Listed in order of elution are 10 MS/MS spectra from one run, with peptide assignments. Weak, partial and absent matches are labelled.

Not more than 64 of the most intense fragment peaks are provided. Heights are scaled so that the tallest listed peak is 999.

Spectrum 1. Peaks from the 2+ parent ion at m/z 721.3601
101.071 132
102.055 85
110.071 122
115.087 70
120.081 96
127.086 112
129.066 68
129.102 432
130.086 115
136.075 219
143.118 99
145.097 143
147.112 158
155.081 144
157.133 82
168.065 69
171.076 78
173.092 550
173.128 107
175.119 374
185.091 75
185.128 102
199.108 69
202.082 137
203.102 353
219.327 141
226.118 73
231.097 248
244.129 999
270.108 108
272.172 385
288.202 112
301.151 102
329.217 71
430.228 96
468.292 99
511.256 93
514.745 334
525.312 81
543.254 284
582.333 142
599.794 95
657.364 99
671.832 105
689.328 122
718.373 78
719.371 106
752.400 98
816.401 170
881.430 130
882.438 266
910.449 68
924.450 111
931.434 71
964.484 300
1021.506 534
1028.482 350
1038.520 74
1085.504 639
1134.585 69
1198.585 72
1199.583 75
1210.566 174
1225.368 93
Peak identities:
ion	m/z
y1 +R	175.119
y2 +P	272.172
y4 +PV	468.292
y5 +G	525.312
y6 +G	582.333
y8 +SM(ox)	816.401
y9 +D	931.434
y10 +P	1028.482
y10^2	514.745
y11 +G	1085.504
y11^2	543.254
y12 +L	1198.585
y12^2	599.794
b2 +TA	173.092
b3 +A	244.129
y8-64	752.400
y10-64	964.484
y11-64	1021.506
y11-64^2	511.256
y12-64	1134.585
b2-18	155.081
b3-18	226.118
a2	145.097
internal AL-28	157.133
internal AL	185.128
internal GPD	270.108
y12 isotope	1199.583
Candidate: TAALGPDSM(ox)GGPVPR [99%]
Modifications: oxidation on M9
Molecular formula: C60H100N18O21S
Theoretical neutral mass: 1440.7031 Da
Backbone bonds with an ion: 11 of 14
Protein's organism: Homo sapiens
Neutral mass: 1440.706 Da

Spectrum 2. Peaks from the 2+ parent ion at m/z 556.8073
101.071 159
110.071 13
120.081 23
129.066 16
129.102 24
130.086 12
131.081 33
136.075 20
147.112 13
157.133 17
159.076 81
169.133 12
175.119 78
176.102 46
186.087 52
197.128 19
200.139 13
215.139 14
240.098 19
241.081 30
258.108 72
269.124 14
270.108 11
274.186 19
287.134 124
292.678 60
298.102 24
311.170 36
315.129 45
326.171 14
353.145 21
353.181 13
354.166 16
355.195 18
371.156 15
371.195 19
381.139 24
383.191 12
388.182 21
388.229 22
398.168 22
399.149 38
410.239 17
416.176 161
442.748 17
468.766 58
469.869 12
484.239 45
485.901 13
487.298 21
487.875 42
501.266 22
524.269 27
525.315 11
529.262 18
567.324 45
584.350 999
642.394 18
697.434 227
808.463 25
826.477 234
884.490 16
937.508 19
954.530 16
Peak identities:
ion	m/z
y1 +R	175.119
y2 +V	274.186
y3 +N	388.229
y4 +V	487.298
y5 +P	584.350
y5^2	292.678
y6 +I	697.434
y7 +E	826.477
y8 +Q	954.530
b2 +TG	159.076
b3 +Q	287.134
b4 +E	416.176
b5 +I	529.262
y5-17	567.324
y7-18	808.463
y8-17	937.508
y8-18^2	468.766
b3-18	269.124
b3-17	270.108
b4-18	398.168
b4-17	399.149
a2	131.081
a4	388.182
a5	501.266
internal PV-28	169.133
internal GQ	186.087
internal PV	197.128
internal QE-18	240.098
internal QE	258.108
internal PVN	311.170
internal GQE	315.129
internal QEI-18	353.181
internal QEI	371.195
internal PVNV	410.239
imm Q	101.071
Candidate: TGQEIPVNVR [99%]
Modifications: none
Molecular formula: C47H81N15O16
Theoretical neutral mass: 1111.5986 Da
Backbone bonds with an ion: 8 of 9
Protein's organism: Homo sapiens
Neutral mass: 1111.600 Da

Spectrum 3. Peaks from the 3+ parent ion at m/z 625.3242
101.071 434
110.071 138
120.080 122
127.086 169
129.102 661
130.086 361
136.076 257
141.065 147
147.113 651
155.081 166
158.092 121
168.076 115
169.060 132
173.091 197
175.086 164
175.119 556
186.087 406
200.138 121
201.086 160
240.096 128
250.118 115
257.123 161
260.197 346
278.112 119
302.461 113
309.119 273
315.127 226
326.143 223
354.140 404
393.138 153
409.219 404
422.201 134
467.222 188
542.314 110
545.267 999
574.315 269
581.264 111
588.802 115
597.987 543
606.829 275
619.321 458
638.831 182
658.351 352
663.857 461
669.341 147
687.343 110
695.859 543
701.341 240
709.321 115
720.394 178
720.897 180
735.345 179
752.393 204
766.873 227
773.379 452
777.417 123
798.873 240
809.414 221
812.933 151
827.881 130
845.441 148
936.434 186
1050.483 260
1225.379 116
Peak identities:
ion	m/z
y1 +K	147.113
y2 +I	260.197
y10^2	574.315
y11^2 +E	638.831
y12^2 +N	695.859
y13^2 +I	752.393
y14^2 +N	809.414
b2 +QG	186.087
b3 +A	257.123
y1-18	129.102
y1-17	130.086
y10-64^2	542.314
y12-64^2	663.857
y12-17^2	687.343
y14-64^2	777.417
b2-18	168.076
b2-17	169.060
b3-17	240.096
b4-17	354.140
b5-17	467.222
b6-17	581.264
b7-18	709.321
b14-17^2	735.345
b15-18^2	798.873
a1	101.071
a2	158.092
p-18^3	619.321
Candidate: QGANINEIRQM(ox)SGAQIK [99%]
Modifications: oxidation on M11
Molecular formula: C76H132N26O27S
Theoretical neutral mass: 1872.9476 Da
Backbone bonds with an ion: 8 of 16
Protein's organism: Homo sapiens
Neutral mass: 1872.951 Da
Apparently also in the isolation window: AENYDIPSADR [z=2] - y1 175.119, b2 201.086, b3 315.127, y5 545.267, y6 658.351, y7 773.379, y8 936.434, y9 1050.483

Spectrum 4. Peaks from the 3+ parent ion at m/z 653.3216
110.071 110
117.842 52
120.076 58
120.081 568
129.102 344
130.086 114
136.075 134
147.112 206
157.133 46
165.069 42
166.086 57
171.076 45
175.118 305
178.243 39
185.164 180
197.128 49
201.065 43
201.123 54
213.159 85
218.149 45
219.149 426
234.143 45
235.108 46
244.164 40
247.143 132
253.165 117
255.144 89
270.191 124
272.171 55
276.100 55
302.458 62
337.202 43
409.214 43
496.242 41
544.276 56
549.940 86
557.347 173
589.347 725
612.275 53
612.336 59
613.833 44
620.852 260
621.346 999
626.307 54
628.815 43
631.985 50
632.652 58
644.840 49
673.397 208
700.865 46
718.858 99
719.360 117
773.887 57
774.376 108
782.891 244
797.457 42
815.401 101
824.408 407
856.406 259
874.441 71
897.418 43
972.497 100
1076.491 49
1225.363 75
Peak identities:
ion	m/z
y1 +R	175.118
y6	673.397
y6^2	337.202
y12^2	718.858
y13^2 +Q	782.891
y14^2 +M(ox)	856.406
b2 +FV	247.143
y13-18^2	773.887
y13-17^2	774.376
y14-64^2	824.408
y15-17^2	897.418
a2	219.149
p-64^3	631.985
imm F	120.081
y12^2 isotope	719.360
Candidate: FVM(ox)QEEFSRDGKALER [90%]
Modifications: oxidation on M3
Molecular formula: C84H132N24O28S
Theoretical neutral mass: 1956.9364 Da
Backbone bonds with an ion: 5 of 15
Protein's organism: Homo sapiens
Neutral mass: 1956.943 Da

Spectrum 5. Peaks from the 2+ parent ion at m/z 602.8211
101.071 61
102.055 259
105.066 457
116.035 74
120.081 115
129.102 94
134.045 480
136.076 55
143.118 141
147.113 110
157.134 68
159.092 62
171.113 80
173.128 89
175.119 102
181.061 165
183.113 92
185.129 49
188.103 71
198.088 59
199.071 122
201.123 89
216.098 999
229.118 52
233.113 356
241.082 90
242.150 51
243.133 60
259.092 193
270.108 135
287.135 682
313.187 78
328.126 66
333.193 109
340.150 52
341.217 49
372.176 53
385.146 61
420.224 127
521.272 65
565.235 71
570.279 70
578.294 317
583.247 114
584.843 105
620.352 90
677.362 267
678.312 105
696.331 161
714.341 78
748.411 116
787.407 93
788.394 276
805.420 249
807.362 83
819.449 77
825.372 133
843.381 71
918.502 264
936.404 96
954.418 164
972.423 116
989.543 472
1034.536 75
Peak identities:
ion	m/z
y1 +K	147.113
y2 +W	333.193
y3 +S	420.224
y4 +T	521.272
y5 +G	578.294
y6 +V	677.362
y7 +Q	805.420
y8 +I	918.502
y9 +A	989.543
b2 +SQ	216.098
b3 +A	287.135
y1-18	129.102
y7-18	787.407
y7-17	788.394
b2-18	198.088
b2-17	199.071
b3-17	270.108
a2	188.103
internal AI-28	157.134
internal AI	185.129
internal IQ	242.150
internal QAI	313.187
internal IQV	341.217
imm Q	101.071
imm W	159.092
Candidate: SQAIQVGTSWK [99%]
Modifications: none
Molecular formula: C53H85N15O17
Theoretical neutral mass: 1203.6248 Da
Backbone bonds with an ion: 9 of 10
Protein's organism: Homo sapiens
Neutral mass: 1203.628 Da

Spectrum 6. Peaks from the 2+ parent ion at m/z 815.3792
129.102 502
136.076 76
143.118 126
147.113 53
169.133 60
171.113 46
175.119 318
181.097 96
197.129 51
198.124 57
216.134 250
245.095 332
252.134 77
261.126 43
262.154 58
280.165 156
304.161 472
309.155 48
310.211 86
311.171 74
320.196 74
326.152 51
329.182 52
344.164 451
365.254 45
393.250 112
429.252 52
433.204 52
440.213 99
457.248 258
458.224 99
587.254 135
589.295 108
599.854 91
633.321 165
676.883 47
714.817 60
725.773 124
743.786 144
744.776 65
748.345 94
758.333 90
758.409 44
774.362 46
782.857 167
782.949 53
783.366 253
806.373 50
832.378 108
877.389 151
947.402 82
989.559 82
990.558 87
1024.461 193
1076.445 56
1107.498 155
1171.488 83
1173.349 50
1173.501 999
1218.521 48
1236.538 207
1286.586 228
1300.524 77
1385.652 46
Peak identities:
ion	m/z
y1 +R	175.119
y2 +E	304.161
y5 +VAD	589.295
y7 +QD	832.378
y8 +D	947.402
y9 +E	1076.445
y10 +P	1173.501
y10^2	587.254
y11 +L	1286.586
y12 +V	1385.652
b2 +M(ox)P	245.095
b3 +V	344.164
b4 +L	457.248
b2-64	181.097
b3-64	280.165
b3-18	326.152
b4-64	393.250
a4	429.252
p-18^2	806.373
internal VA-28	143.118
internal PV-28	169.133
internal VA	171.113
internal PV	197.129
internal PVL	310.211
Candidate: M(ox)PVLPEDQDVADER [99%]
Modifications: oxidation on M1
Molecular formula: C67H108N18O27S
Theoretical neutral mass: 1628.7352 Da
Backbone bonds with an ion: 9 of 13
Protein's organism: Homo sapiens
Neutral mass: 1628.744 Da

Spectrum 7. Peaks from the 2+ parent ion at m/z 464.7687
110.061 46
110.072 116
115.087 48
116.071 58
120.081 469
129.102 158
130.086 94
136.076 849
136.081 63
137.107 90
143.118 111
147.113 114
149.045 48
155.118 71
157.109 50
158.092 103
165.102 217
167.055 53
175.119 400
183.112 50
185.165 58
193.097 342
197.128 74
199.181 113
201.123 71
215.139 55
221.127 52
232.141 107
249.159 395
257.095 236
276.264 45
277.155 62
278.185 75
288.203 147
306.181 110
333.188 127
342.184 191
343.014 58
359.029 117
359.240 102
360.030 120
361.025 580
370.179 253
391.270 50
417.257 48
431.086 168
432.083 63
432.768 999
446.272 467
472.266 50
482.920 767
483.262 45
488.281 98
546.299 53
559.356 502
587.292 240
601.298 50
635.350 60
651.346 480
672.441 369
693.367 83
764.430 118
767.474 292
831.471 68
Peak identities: no assignments
Candidate: unidentified
Neutral mass: 927.523 Da

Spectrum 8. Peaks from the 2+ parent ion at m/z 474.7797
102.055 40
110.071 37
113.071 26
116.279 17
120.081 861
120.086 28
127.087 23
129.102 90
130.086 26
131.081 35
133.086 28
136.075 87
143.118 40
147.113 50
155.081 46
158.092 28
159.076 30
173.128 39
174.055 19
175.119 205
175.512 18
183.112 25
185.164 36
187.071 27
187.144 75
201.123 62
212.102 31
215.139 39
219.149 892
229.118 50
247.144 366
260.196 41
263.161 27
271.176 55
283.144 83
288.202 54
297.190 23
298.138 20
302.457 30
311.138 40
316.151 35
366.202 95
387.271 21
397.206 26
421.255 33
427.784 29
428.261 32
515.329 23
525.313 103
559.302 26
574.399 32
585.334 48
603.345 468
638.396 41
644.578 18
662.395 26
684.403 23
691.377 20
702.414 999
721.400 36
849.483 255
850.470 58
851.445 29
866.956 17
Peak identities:
ion	m/z
y1 +R	175.119
y2 +L	288.202
y3 +V	387.271
y5 +ES	603.345
y6 +V	702.414
y7 +F	849.483
b2 +VF	247.144
y1-17	158.092
y2-17	271.176
y5-18	585.334
y6-18	684.403
a2	219.149
internal VE-28	201.123
internal VE	229.118
internal VES-18	298.138
internal VES	316.151
imm E	102.055
imm F	120.081
Candidate: VFVESVLR [99%]
Modifications: none
Molecular formula: C44H73N11O12
Theoretical neutral mass: 947.5440 Da
Backbone bonds with an ion: 6 of 7
Neutral mass: 947.545 Da

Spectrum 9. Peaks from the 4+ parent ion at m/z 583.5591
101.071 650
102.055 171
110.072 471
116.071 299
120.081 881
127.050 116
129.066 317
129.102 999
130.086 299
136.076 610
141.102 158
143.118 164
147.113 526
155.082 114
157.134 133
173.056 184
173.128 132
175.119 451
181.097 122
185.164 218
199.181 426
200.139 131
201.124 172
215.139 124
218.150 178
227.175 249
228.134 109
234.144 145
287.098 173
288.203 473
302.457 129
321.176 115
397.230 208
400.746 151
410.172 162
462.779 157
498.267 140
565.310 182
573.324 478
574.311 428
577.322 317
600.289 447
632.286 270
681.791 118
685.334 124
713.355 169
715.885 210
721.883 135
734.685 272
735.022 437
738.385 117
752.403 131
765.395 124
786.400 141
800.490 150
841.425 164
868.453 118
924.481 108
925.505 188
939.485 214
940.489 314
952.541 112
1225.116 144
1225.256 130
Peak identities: no assignments
Candidate: no peptide assigned
Neutral mass: 2330.207 Da

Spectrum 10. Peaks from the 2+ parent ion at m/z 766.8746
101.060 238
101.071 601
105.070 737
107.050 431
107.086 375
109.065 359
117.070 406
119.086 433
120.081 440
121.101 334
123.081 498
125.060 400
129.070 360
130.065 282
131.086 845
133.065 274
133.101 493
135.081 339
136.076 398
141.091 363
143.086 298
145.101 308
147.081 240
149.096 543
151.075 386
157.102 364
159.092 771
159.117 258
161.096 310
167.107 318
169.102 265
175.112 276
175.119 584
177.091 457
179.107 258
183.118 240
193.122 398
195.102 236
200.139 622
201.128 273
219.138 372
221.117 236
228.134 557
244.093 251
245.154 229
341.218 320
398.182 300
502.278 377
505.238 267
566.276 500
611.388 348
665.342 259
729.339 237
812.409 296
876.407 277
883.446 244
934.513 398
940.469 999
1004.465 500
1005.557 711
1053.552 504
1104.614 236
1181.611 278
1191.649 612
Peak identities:
ion	m/z
y1 +R	175.119
y4 +PFM(ox)	566.276
y5 +Y	729.339
y6 +F	876.407
y8 +GA	1004.465
y4-64	502.278
y5-64	665.342
y6-64	812.409
y7-64	883.446
y8-64	940.469
y9-64	1053.552
y10-64	1181.611
b3-18	398.182
imm Q	101.071
imm F	120.081
imm Y	136.076
imm W	159.092
Candidate: WTQLGAFYPFM(ox)R [90%]
Modifications: oxidation on M11
Molecular formula: C74H101N17O17S
Theoretical neutral mass: 1531.7282 Da
Backbone bonds with an ion: 5 of 11
Protein's organism: Homo sapiens
Neutral mass: 1531.735 Da

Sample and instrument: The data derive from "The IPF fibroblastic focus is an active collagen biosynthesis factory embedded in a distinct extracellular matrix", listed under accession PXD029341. The biological source of the sample is Homo sapiens. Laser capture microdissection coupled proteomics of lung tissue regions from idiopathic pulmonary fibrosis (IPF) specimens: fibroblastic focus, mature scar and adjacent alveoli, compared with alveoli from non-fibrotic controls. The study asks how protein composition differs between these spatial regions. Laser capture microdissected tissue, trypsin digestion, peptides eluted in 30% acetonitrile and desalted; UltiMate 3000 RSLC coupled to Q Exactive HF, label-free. The sample: material: lung tissue, laser capture microdissected; clinical group: non-fibrotic control. The peptides result from digestion with trypsin. Note that the data were acquired on Q Exactive HF with HCD fragmentation.